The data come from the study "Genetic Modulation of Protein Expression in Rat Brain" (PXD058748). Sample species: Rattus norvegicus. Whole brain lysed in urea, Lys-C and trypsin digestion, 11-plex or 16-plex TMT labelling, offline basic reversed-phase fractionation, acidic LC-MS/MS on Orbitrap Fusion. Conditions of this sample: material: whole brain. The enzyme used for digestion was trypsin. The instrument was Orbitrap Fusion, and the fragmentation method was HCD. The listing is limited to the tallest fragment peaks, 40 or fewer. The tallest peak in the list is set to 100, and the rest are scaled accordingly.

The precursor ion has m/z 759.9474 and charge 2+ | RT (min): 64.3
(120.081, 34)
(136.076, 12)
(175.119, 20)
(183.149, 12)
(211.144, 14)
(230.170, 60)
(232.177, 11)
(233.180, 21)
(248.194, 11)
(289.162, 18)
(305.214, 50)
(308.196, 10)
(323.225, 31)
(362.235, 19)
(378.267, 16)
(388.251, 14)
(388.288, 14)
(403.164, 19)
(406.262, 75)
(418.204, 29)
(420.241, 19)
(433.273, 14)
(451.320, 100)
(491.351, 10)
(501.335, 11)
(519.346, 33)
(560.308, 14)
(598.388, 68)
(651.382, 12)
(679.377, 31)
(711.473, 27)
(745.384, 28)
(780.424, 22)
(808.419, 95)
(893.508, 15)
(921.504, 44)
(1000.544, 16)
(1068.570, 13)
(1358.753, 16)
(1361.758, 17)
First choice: [+304.2071]-TLC[+57.0215]EIFK[+304.2071], 0.99
Mass error: +2.0 ppm; Backbone bonds with an ion: 6 of 6; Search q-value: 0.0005; Observed mass: 1517.880 Da; Residues whose order the peaks leave open: none
What each peak is:
120.081  F immonium
305.214  intact tag
378.267  a1
403.164  int. LC[+57.0215]E
406.262  b1
451.320  y1
491.351  a2
501.335  b2-H2O
519.346  b2
598.388  y2
651.382  a3
679.377  b3
711.473  y3
780.424  a4
808.419  b4
893.508  a5
921.504  b5
1000.544  y5
1068.570  b6